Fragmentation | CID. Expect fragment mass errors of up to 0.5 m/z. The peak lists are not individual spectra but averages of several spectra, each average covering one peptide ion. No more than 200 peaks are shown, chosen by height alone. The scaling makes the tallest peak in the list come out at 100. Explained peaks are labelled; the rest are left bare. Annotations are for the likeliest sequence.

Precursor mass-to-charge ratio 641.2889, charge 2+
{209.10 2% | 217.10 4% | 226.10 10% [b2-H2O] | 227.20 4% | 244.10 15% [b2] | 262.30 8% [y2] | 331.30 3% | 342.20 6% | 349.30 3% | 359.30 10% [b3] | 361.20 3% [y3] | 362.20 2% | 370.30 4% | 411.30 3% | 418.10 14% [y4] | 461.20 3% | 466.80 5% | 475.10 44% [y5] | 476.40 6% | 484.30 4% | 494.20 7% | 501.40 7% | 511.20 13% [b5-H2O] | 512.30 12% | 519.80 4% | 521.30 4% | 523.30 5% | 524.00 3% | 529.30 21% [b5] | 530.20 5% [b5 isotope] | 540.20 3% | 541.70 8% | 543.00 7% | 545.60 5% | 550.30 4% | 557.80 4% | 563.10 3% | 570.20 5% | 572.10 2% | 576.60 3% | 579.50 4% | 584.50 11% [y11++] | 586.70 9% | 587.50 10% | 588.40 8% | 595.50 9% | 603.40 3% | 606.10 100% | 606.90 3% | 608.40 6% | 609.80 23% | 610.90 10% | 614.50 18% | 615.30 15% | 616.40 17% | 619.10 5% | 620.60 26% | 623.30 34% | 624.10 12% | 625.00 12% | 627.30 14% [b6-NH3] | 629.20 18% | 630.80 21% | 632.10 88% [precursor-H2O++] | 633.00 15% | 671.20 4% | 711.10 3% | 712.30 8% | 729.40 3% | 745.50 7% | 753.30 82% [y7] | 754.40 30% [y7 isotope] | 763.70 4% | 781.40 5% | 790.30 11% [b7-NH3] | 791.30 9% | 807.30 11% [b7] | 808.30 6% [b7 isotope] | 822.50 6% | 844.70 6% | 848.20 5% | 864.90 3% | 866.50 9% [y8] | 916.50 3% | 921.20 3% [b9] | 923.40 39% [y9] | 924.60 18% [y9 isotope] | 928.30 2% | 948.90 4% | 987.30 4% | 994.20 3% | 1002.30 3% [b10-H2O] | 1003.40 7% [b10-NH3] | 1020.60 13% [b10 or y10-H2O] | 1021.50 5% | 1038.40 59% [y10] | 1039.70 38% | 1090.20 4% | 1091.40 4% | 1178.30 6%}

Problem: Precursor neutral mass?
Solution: Evaluating 2 × (m/z − 1.00728) gives 1280.563 Da.

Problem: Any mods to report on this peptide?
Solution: The answer is no.

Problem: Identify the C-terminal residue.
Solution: Arginine, symbol R.

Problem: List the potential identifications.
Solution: NEDGLDYGGVSR (confidence 99%)